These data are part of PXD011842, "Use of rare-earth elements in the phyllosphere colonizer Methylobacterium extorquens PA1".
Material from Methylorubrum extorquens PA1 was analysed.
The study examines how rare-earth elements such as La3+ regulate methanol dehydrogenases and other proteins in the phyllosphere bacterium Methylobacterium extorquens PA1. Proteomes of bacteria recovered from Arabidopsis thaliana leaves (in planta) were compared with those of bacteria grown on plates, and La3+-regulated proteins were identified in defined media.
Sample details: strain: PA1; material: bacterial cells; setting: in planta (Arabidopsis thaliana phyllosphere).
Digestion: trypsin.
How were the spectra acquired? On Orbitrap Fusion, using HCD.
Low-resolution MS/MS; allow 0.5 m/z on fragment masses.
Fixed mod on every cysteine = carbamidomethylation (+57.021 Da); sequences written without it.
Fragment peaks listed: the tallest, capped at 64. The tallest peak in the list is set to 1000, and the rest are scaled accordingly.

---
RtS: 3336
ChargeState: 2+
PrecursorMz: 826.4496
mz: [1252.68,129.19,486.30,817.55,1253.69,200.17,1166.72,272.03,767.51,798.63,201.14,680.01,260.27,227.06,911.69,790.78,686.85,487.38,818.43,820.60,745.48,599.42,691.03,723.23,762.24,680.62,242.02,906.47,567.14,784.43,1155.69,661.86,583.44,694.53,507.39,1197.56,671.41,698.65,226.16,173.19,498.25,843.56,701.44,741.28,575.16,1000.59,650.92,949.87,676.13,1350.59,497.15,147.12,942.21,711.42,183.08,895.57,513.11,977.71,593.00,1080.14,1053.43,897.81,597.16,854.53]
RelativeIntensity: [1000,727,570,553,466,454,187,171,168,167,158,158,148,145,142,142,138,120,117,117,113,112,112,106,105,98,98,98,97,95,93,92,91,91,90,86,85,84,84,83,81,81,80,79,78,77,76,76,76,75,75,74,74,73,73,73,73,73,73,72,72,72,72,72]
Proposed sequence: EAAKPEDLAQLPEIK
Conf.: 99%
Calculated monoisotopic mass: 1650.8829 Da
Precursor error: +1.1 ppm
Matched intensity: 53%
Bonds covered: 11 of 14
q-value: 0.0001
Neutral mass: 1650.885 Da
Order not shown by the fragments: E6-D7, A9-Q10, P12-E13
What each peak is: 147.12 -> y1 | 260.27 -> y2 | 486.30 -> y4 | 599.42 -> y5 | 798.63 -> y7 | 911.69 -> y8 | 1155.69 -> y10 | 1252.68 -> y11 | 691.03 -> y12++ | 762.24 -> y14++ | 201.14 -> b2 | 741.28 -> b7 | 854.53 -> b8 | 1053.43 -> b10 | 1166.72 -> b11 | 129.19 -> y1-H2O | 183.08 -> b2-H2O | 173.19 -> a2 | 817.55 -> prec-H2O++ | 487.38 -> y4 isotope | 1253.69 -> y11 isotope